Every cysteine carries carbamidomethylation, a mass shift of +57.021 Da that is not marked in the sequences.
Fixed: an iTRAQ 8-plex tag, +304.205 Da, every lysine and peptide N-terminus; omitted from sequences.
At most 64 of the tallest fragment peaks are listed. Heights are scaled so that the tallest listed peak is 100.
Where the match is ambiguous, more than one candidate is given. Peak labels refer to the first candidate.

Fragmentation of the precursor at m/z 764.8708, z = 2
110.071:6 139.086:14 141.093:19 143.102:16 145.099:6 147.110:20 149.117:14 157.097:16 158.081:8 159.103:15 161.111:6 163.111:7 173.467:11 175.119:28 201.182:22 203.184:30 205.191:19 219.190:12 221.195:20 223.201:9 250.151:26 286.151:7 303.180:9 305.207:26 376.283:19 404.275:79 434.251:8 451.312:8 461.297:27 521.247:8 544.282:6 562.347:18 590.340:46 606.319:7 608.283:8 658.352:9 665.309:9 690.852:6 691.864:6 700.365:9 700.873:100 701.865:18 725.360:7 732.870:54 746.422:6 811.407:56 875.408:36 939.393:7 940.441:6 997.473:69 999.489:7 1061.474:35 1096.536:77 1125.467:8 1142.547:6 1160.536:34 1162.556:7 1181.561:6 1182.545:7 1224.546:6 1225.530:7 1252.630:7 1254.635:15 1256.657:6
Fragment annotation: y1 at 175.12, y2 at 303.18, y4 at 521.25, y5 at 608.28, y8 at 939.39, y10 at 1125.47, b1 at 404.28, b2 at 461.30, b3 at 590.34, y2-17 at 286.15, y5-64 at 544.28, a1 at 376.28, a3 at 562.35, p-64^2 at 732.87
Best match: VGEPSM[+15.9949]SAM[+15.9949]QR
How sure: 0.99
Other possibilities: -
Molecular formula: C54[13C]7H105N18[15N]O22S2
Calculated mass: 1527.7328 Da
Error: -3.8 ppm
Share of listed intensity explained: 26%
Bonds covered: 7 of 10
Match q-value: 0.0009
Measured neutral mass: 1527.727 Da
Order not fixed by the main ion series: P4-M6, A8-M9

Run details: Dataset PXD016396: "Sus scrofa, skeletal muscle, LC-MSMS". The sample is from Sus scrofa domesticus. Weaned piglets were fed a control diet (1.31% lysine), a lysine-deficient diet (0.83%), or a lysine-deficient diet followed by rescue with the control level, to test whether satellite cells and the mTORC1 pathway mediate lysine-driven muscle growth. Longissimus dorsi muscle from day 28 was analysed by 8-plex iTRAQ proteomics, with the three diet groups multiplexed in each run. Experimental condition: run type: fraction series; strain: Duroc x Landrace x Large White crossbred; material: longissimus dorsi skeletal muscle; multiplexed diets: control (1.31% lysine), lysine deficiency (0.83% lysine), lysine rescue, pooled reference; fraction: 10. The protease here was trypsin. Recorded with HCD fragmentation (instrument: Orbitrap Fusion).